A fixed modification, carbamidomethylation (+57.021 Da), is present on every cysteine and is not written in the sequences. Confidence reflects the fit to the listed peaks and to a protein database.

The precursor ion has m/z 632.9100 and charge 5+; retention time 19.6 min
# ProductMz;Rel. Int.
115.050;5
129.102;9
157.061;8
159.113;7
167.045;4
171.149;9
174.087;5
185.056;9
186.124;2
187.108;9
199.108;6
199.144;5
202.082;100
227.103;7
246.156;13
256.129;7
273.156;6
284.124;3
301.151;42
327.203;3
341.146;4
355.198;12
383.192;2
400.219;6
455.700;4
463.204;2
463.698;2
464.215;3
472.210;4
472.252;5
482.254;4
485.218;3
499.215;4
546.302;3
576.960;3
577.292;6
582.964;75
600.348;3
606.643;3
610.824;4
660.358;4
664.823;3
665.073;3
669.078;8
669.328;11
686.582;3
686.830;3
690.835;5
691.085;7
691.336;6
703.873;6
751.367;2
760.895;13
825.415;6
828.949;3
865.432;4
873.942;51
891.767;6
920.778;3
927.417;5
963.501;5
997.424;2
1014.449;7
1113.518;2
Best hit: SNVVSPTKNEDN(+0.98)GAPENSVEKPHEKPEAR (prob. 75%); else SNVVSPTKN(+0.98)EDNGAPENSVEKPHEKPEAR (prob. 15%)
Taxon: Homo sapiens
Fragment matches for the first candidate:
159.113	int VS-28
171.149	int VV-28
174.087	a_2
185.056	b_2-17
187.108	int VS
199.108	int PT
199.144	int VV
202.082	b_2
227.103	int PE
246.156	y_2
273.156	a_3
284.124	b_3-17
301.151	b_3
327.203	int PTK
341.146	int PEN
355.198	int EKP
383.192	b_4-17
400.219	b_4
472.252	y_4
482.254	y_8^2
546.302	y_9^2
582.964	y_15^3
600.348	y_5
606.643	y_16^3
610.824	y_10^2
660.358	y_11^2
703.873	y_12^2
760.895	y_13^2
825.415	y_14^2
865.432	y_15-17^2
873.942	y_15^2
963.501	y_8

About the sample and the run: Species of origin: Homo sapiens. Protein digestion was performed with trypsin. For these spectra the fragmentation method was HCD.